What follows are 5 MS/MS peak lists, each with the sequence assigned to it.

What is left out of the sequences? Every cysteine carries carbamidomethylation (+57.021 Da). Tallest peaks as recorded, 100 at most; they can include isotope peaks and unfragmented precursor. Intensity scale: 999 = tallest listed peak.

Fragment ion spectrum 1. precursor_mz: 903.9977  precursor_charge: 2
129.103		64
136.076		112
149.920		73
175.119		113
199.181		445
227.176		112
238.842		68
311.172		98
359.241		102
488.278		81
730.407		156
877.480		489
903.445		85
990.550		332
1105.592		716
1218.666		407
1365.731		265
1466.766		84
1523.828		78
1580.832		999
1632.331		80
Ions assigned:
175.119,y1
359.241,y3
488.278,y4
730.407,y6
877.480,y7
990.550,y8
1105.592,y9
1218.666,y10
1365.731,y11
1466.766,y12
1523.828,y13
1580.832,y14
227.176,b2
199.181,a2
Sequence: IIGGTFIDLFEIEALR
Chance of being right: 90%

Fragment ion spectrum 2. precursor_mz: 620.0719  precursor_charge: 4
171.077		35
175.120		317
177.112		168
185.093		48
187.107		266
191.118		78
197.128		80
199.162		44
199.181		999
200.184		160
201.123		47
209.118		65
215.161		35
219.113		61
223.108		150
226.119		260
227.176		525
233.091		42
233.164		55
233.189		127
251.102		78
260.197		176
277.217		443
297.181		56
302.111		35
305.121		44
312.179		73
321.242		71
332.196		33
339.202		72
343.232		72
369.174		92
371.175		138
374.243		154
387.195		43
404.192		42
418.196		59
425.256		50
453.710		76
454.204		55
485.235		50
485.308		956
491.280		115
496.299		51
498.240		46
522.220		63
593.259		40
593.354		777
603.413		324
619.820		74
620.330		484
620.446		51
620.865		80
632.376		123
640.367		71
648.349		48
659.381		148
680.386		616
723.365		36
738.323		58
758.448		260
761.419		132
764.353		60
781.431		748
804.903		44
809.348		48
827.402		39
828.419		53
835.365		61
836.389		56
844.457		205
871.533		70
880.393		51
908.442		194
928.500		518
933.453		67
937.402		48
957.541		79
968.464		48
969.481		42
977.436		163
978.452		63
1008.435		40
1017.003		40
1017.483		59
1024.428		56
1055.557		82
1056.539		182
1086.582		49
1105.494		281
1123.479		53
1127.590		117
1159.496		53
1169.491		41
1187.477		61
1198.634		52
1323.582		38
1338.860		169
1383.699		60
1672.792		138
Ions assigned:
175.120,y1
312.179,y2
425.256,y3
496.299,y4
593.354,y5
297.181,y5^2
680.386,y6
781.431,y7
928.500,y8
1056.539,y9
1127.590,y10
1198.634,y11
1383.699,y13
968.464,y19^2
1017.003,y20^2
227.176,b2
374.243,b3
199.181,a2
185.093,int. SP
191.118,int. FA-28
219.113,int. FA
226.119,int. PAG
332.196,int. IFA
200.184,a2+i
Sequence: LIFAPAGSEAHGQAAQFTSPALHR
Chance of being right: 99%

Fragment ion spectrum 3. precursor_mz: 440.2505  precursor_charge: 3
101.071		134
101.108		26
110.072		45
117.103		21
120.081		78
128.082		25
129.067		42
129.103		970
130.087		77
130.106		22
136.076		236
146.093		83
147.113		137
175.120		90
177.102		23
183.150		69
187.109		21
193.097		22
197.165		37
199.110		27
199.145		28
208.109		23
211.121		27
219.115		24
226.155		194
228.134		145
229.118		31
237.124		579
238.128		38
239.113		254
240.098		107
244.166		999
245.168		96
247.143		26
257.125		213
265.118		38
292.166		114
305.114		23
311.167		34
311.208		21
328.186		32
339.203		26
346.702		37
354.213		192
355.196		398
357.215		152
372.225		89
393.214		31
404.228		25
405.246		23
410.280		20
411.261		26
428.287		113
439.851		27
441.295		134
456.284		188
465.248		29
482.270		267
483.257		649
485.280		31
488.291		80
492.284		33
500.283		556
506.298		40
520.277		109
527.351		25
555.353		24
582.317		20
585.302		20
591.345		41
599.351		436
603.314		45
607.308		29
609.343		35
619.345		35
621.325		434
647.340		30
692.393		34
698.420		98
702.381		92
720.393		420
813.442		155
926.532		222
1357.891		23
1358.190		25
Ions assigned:
147.113,y1
244.166,y2
372.225,y3
500.283,y4
599.351,y5
698.420,y6
813.442,y7
926.532,y8
609.343,y10^2
265.118,b2
393.214,b3
506.298,b4
621.325,b5
311.167,b5^2
720.393,b6
129.103,y1-18
130.087,y1-17
226.155,y2-18
354.213,y3-18
355.196,y3-17
482.270,y4-18
483.257,y4-17
488.291,b4-18
603.314,b5-18
702.381,b6-18
237.124,a2
199.145,int. VV
228.134,int. VQ
229.118,int. LD
257.125,int. QQ
292.166,int. YK
328.186,int. LDV
357.215,int. KLD
456.284,int. KLDV
520.277,int. YKLD
101.071,imm(Q)
101.108,imm(K)
136.076,imm(Y)
130.106,y1-18+i
238.128,a2+i
245.168,y2+i
Sequence: TYKLDVVQQPK
Chance of being right: 99%

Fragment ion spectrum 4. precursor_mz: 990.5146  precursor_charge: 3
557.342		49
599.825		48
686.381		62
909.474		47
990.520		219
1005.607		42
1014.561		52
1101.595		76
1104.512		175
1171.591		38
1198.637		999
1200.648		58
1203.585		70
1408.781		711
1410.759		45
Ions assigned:
557.342,y5
686.381,y6
1014.561,y9
1101.595,y10
1198.637,y11
599.825,y11^2
1408.781,y13
1104.512,b10
1203.585,b11
990.520,precursor^3
Sequence: TKPTDLADFDVLGSTPIPSTNIEATLPR
Chance of being right: 90%

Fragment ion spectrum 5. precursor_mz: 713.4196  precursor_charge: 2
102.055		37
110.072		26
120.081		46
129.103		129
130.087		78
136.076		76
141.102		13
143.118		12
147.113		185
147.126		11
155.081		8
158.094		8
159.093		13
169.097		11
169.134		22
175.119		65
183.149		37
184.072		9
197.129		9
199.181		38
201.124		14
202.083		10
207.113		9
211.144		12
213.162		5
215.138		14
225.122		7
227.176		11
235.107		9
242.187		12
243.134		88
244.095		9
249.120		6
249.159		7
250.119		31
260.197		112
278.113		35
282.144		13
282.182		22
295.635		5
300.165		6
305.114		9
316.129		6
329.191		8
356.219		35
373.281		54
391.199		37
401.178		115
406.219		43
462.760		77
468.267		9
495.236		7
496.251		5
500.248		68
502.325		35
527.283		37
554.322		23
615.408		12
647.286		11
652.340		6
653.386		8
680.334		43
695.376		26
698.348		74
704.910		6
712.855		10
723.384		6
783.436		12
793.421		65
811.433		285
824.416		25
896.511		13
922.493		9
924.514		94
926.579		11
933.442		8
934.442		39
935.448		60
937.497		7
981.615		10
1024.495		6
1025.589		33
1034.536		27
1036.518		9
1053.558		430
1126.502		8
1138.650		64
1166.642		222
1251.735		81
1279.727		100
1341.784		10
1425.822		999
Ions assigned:
147.113,y1
260.197,y2
373.281,y3
502.325,y4
615.408,y5
401.178,b3
500.248,b4
698.348,b6
811.433,b7
406.219,b7^2
924.514,b8
462.760,b8^2
1053.558,b9
527.283,b9^2
1166.642,b10
1279.727,b11
129.103,y1-18
130.087,y1-17
242.187,y2-18
680.334,b6-18
793.421,b7-18
783.436,a7
1138.650,a10
1251.735,a11
704.910,precursor-17^2
169.134,int. VP-28
197.129,int. VP
199.181,int. IL-28
215.138,int. TI
225.122,int. LE-18
227.176,int. IL
243.134,int. LE
356.219,int. ILE
554.322,int. PTILE
102.055,imm(E)
Sequence: REDVPTILELIK
Chance of being right: 99%

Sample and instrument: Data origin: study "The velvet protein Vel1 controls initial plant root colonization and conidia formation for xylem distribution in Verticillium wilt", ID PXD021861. Taxon: Verticillium dahliae JR2. Proteins were digested with trypsin. Instrument used: Q Exactive HF. Charge deconvolution was applied to those fragments whose charge was readable.